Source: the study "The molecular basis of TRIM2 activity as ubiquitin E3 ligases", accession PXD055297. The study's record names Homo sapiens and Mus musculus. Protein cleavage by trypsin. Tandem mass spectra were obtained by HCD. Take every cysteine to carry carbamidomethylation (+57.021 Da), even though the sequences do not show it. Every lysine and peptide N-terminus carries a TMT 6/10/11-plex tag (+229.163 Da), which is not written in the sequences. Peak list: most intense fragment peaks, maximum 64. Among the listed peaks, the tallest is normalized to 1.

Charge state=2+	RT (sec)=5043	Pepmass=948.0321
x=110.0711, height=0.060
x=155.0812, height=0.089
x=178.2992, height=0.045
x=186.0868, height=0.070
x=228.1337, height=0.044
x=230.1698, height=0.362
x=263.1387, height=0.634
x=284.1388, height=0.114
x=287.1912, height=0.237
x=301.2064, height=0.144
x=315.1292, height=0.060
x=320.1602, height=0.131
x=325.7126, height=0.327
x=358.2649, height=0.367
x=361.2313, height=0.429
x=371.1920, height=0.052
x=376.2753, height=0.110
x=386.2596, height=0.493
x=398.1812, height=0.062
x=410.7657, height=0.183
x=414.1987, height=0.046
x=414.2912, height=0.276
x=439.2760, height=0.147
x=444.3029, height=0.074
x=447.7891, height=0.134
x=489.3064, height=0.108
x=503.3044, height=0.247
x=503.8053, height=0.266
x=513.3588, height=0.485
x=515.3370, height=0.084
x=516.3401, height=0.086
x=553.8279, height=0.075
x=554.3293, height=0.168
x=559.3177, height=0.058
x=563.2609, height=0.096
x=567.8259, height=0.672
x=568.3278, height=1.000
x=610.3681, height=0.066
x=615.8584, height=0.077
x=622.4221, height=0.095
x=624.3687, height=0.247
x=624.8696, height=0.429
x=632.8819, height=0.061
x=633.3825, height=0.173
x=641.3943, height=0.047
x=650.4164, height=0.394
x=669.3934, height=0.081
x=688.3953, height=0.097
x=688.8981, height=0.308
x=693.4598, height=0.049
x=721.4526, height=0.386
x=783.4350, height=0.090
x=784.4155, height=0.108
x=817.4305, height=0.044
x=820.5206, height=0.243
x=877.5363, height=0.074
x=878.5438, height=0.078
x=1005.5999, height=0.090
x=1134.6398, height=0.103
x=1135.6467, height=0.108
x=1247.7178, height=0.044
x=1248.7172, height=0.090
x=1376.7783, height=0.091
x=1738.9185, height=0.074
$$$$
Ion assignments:
mz,ion
263.1387,y2
320.1602,y3
301.2064,b1
414.2912,b2
513.3588,b3
650.4164,b4
721.4526,b5
820.5206,b6
877.5363,b7
1005.5999,b8
503.3044,b8^2
1134.6398,b9
567.8259,b9^2
1247.7178,b10
624.3687,b10^2
688.3953,b11^2
559.3177,b9-NH3^2
615.8584,b10-NH3^2
622.4221,a4
693.4598,a5
228.1337,int(AVG)
315.1292,int(GQE)
371.1920,int(QEL)
414.1987,int(VGQE)
110.0711,immonium H
230.1698,whole tag
503.8053,b8^2+i
878.5438,b7+i
1135.6467,b9+i
Candidate sequences:
  AIVHAVGQELQVTGPF: 99%
Elemental formula: C84[13C]4H140N21[15N]O24 | Matched intensity: 48% | Bonds covered: 13 of 15